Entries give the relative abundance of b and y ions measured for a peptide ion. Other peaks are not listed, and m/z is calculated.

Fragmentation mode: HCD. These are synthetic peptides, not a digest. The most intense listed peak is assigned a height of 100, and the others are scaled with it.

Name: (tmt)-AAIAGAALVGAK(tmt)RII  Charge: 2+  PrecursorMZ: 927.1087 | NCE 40
132.102 = 5 "y1+"
301.207 = 57 "b1+"
372.244 = 100 "b2+"
401.287 = 4 "y3+"
485.328 = 69 "b3+"
556.366 = 33 "b4+"
585.400 = 3 "y9++"
613.387 = 16 "b5+"
649.430 = 3 "y11++"
684.424 = 18 "b6+"
684.948 = 2 "y12++"
726.969 = 3 "b12++"
755.461 = 18 "b7+"
758.545 = 2 "y4+"
777.009 = 2 "y14++"
805.019 = 11 "b13++"
829.582 = 2 "y5+"
861.561 = 1 "b14++"
868.545 = 11 "b8+"
886.604 = 10 "y6+"
967.614 = 5 "b9+"
985.672 = 8 "y7+"
1024.635 = 2 "b10+"
1095.672 = 2 "b11+"
1098.756 = 7 "y8+"
1169.793 = 7 "y9+"
1240.830 = 6 "y10+"
1297.852 = 17 "y11+"
1368.889 = 20 "y12+"
1481.973 = 6 "y13+"
1553.010 = 6 "y14+"

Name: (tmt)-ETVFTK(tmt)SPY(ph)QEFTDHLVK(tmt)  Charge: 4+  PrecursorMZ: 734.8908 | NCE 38
359.213 = 9 "b1+"
363.247 = 22 "y4++"
376.276 = 56 "y1+"
420.761 = 7 "y5++"
460.260 = 5 "b2+"
471.285 = 7 "y6++"
475.344 = 100 "y2+"
544.819 = 8 "y7++"
559.329 = 10 "b3+"
582.855 = 27 "b6++"
588.428 = 56 "y3+"
626.371 = 43 "b7++"
706.397 = 11 "b4+"
725.487 = 14 "y4+"
783.712 = 11 "b15+++"
796.412 = 8 "b9++"
807.445 = 3 "b5+"
821.406 = 4 "b16+++"
840.514 = 7 "y5+"
843.411 = 6 "y11++"
854.429 = 3 "b17+++"
860.442 = 9 "b10++"
924.963 = 17 "b11++"
941.562 = 8 "y6+"
998.497 = 8 "b12++"
1106.534 = 22 "b14++"
1217.673 = 2 "y8+"
1251.735 = 3 "b7+"

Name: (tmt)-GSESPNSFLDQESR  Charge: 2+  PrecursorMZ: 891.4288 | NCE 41
175.119 = 43 "y1+"
262.151 = 67 "y2+"
287.192 = 23 "b1+"
374.224 = 25 "b2+"
391.194 = 8 "y3+"
503.266 = 61 "b3+"
519.252 = 100 "y4+"
590.298 = 71 "b4+"
634.279 = 11 "y5+"
687.351 = 2 "b5+"
747.363 = 7 "y6+"
801.394 = 22 "b6+"
888.426 = 25 "b7+"
894.432 = 6 "y7+"
981.464 = 8 "y8+"
1035.495 = 11 "b8+"
1095.506 = 4 "y9+"
1148.578 = 2 "b9+"
1192.559 = 14 "y10+"
1263.605 = 9 "b10+"
1279.591 = 10 "y11+"
1391.664 = 2 "b11+"
1408.634 = 1 "y12+"
1495.666 = 2 "y13+"

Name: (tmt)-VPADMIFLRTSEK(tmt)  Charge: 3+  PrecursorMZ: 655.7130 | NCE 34
329.239 = 100 "b1+"
376.276 = 17 "y1+"
592.350 = 8 "y3+"
612.355 = 33 "b4+"
636.870 = 8 "b9++"
677.392 = 67 "y9++"
693.398 = 17 "y4+"
743.396 = 8 "b5+"
818.950 = 100 "y12++"

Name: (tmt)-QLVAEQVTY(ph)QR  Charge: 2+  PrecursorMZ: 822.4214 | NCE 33
175.119 = 42 "y1+"
303.178 = 9 "y2+"
358.229 = 100 "b1+"
471.313 = 80 "b2+"
546.207 = 12 "y3+"
570.381 = 70 "b3+"
641.418 = 33 "b4+"
647.255 = 20 "y4+"
746.323 = 13 "y5+"
770.461 = 33 "b5+"
874.382 = 10 "y6+"
898.520 = 28 "b6+"
997.588 = 21 "b7+"
1003.424 = 8 "y7+"
1074.462 = 44 "y8+"
1098.636 = 10 "b8+"
1173.530 = 25 "y9+"
1286.614 = 30 "y10+"
1469.724 = 10 "b10+"

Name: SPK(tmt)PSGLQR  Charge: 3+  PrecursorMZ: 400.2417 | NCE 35
175.119 = 45 "y1+"
185.092 = 46 "b2+"
271.679 = 30 "b3++"
280.661 = 2 "y5++"
303.178 = 7 "y2+"
320.205 = 2 "b4++"
329.188 = 54 "y6++"
392.232 = 4 "b6++"
416.262 = 4 "y3+"
473.283 = 36 "y4+"
507.816 = 56 "y7++"
542.350 = 27 "b3+"
556.343 = 5 "y8++"
560.315 = 74 "y5+"
657.368 = 100 "y6+"

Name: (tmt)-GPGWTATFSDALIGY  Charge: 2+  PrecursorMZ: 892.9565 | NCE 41
182.081 = 17 "y1+"
239.103 = 20 "y2+"
287.192 = 20 "b1+"
441.266 = 26 "b3+"
627.345 = 100 "b4+"
728.393 = 83 "b5+"
799.430 = 97 "b6+"
900.478 = 74 "b7+"
1047.546 = 9 "b8+"
1249.605 = 44 "b10+"
1320.642 = 17 "b11+"

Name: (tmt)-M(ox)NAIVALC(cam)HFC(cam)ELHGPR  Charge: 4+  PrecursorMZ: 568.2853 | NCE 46
165.100 = 2 "y3++"
175.119 = 20 "y1+"
233.630 = 4 "y4++"
272.172 = 8 "y2+"
329.193 = 29 "y3+"
377.206 = 17 "b1+"
466.252 = 19 "y4+"
491.249 = 100 "b2+"
562.286 = 49 "b3+"
576.772 = 7 "y9++"
579.336 = 14 "y5+"
656.787 = 1 "y10++"
675.370 = 18 "b4+"
708.379 = 8 "y6+"
774.438 = 5 "b5+"
845.475 = 3 "b6+"
868.409 = 28 "y7+"
1015.478 = 32 "y8+"
1152.537 = 11 "y9+"
1312.567 = 4 "y10+"

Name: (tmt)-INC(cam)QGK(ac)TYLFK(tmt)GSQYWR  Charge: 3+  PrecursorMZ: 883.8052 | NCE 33
175.119 = 95 "y1+"
343.254 = 100 "b1+"
361.198 = 25 "y2+"
457.297 = 28 "b2+"
486.760 = 23 "b6++"
524.262 = 24 "y3+"
537.284 = 39 "b7++"
577.319 = 29 "y7++"
617.328 = 30 "b3+"
650.854 = 39 "y8++"
707.396 = 33 "y9++"
745.386 = 26 "b4+"
788.927 = 26 "y10++"
796.374 = 76 "y6+"
802.408 = 33 "b5+"
839.451 = 33 "y11++"
924.504 = 25 "y12++"
927.521 = 79 "b11++"
953.015 = 34 "y13++"
972.513 = 35 "b6+"
1063.577 = 37 "b14++"
1073.561 = 29 "b7+"
1097.059 = 18 "y15++"
1145.109 = 18 "b15++"
1154.081 = 90 "y16++"
1236.624 = 24 "b8+"
1300.700 = 48 "y8+"
1413.784 = 21 "y9+"

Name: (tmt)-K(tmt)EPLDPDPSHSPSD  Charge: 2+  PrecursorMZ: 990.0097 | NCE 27
318.130 = 4 "y3+"
405.162 = 5 "y4+"
542.221 = 7 "y5+"
587.428 = 5 "b1+"
627.361 = 14 "b7++"
716.471 = 12 "b2+"
719.403 = 3 "b9++"
726.305 = 56 "y7+"
787.933 = 26 "b10++"
831.449 = 59 "b11++"
879.975 = 2 "b12++"
923.491 = 8 "b13++"
926.608 = 4 "b4+"
938.385 = 61 "y9+"
1041.635 = 100 "b5+"
1053.412 = 2 "y10+"
1253.714 = 43 "b7+"
1263.549 = 3 "y12+"
1437.799 = 2 "b9+"